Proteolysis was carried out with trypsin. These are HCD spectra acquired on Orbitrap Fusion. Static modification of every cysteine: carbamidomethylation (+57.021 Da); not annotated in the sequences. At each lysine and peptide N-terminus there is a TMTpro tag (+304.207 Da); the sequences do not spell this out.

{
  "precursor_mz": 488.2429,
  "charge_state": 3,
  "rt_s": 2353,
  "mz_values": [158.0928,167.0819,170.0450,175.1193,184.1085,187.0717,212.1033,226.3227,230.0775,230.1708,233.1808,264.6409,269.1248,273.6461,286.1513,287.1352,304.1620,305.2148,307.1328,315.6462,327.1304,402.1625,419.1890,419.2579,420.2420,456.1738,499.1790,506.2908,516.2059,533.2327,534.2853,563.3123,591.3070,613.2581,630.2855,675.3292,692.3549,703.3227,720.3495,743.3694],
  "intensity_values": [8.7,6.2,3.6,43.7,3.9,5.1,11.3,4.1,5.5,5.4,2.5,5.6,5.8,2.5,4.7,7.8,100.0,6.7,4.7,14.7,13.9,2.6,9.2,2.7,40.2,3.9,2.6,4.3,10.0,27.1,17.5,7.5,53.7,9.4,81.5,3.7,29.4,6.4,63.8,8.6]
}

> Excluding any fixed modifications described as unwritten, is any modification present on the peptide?
No, none to report.

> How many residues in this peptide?
Number of residues: 10.

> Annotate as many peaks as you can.
| m/z | ion |
|---|---|
| 175.12 | y1 +R |
| 304.16 | y2 +E |
| 419.19 | y3 +D |
| 533.23 | y4 +N |
| 630.29 | y5 +P |
| 315.65 | y5^2+ |
| 743.37 | y6 +L |
| 420.24 | b1 +D |
| 534.29 | b2 +N |
| 591.31 | b3 +G |
| 720.35 | b4 +E |
| 158.09 | y1-NH3 |
| 286.15 | y2-H2O |
| 287.14 | y2-NH3 |
| 402.16 | y3-NH3 |
| 516.21 | y4-NH3 |
| 613.26 | y5-NH3 |
| 307.13 | y5-NH3^2+ |
| 703.32 | b4-NH3 |
| 506.29 | a2 |
| 563.31 | a3 |
| 692.35 | a4 |
| 184.11 | internal-PN-CO |
| 187.07 | internal-GE |
| 212.10 | internal-PN |
| 230.08 | internal-ND |
| 327.13 | internal-PND |
| 456.17 | internal-PNDE |
| 305.21 | intact tag |

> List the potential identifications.
DNGELPNDER 0.99

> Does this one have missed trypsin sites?
No, none.

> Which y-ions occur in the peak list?
y1, y2, y3, y4, y5 and y6.